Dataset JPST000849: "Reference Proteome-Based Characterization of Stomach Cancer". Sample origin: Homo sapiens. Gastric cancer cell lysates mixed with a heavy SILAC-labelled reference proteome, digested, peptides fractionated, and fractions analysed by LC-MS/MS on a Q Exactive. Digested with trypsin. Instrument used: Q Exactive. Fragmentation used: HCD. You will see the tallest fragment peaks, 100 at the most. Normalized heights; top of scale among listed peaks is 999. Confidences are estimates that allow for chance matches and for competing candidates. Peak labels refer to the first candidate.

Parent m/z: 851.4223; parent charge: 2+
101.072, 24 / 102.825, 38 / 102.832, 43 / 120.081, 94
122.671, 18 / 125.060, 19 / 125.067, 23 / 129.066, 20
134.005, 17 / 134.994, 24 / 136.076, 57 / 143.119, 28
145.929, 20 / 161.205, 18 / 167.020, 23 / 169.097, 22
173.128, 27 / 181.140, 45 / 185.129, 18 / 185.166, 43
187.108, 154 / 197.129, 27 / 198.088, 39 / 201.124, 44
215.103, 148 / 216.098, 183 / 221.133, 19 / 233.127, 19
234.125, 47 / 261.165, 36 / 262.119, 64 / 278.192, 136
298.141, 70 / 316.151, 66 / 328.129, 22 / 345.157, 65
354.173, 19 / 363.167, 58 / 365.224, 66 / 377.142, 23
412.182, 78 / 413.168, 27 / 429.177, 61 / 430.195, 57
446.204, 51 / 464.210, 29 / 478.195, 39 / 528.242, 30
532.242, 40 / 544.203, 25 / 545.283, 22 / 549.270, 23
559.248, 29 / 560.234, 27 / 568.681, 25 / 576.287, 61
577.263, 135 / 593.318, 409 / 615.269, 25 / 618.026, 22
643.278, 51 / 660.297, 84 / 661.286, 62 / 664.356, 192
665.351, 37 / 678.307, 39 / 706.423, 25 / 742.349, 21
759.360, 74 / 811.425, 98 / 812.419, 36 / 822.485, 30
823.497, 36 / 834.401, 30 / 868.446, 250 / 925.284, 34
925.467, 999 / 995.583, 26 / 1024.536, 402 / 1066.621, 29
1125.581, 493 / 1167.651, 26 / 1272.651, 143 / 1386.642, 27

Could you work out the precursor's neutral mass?
Neutral mass = 2 × (m/z − 1.00728) = 1700.830 Da.

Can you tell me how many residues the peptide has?
The peptide has 16 residues.

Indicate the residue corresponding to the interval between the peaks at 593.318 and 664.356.
Measured gap 71.038 versus residue mass 71.037: a match to alanine (A).

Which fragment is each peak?
* 120.08 = Imm-F
* 169.10 = int. AP
* 173.13 = int. VT-CO
* 181.14 = y1
* 187.11 = a2
* 198.09 = int. TN-H2O
* 201.12 = int. VT
* 215.10 = b2
* 216.10 = int. TN
* 234.13 = int. NF-CO
* 261.17 = y2-NH3
* 262.12 = int. NF
* 278.19 = y2
* 298.14 = b3-H2O
* 316.15 = b3
* 345.16 = int. TNF-H2O
* 363.17 = int. TNF
* 365.22 = y3
* 412.18 = b4-H2O
* 413.17 = b4-NH3
* 430.20 = b4
* 549.27 = a5
* 559.25 = b5-H2O
* 560.23 = b5-NH3
* 576.29 = y5-NH3
* 577.26 = b5
* 593.32 = y5
* 660.30 = b6-H2O
* 661.29 = b6-NH3
* 664.36 = y6
* 678.31 = b6
* 811.43 = y7
* 834.40 = b8
* 868.45 = y8
* 925.47 = y9
* 1024.54 = y10
* 1125.58 = y11
* 1272.65 = y12

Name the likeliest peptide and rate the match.
DVTNFTVGGFAPMSPR[Label:13C(6)] - high

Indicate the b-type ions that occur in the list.
b2, b3, b4, b5, b6 and b8.

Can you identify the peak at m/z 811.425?
m/z 811.425 is y7: the last 7 residues (FAPMSPR), charge 1+.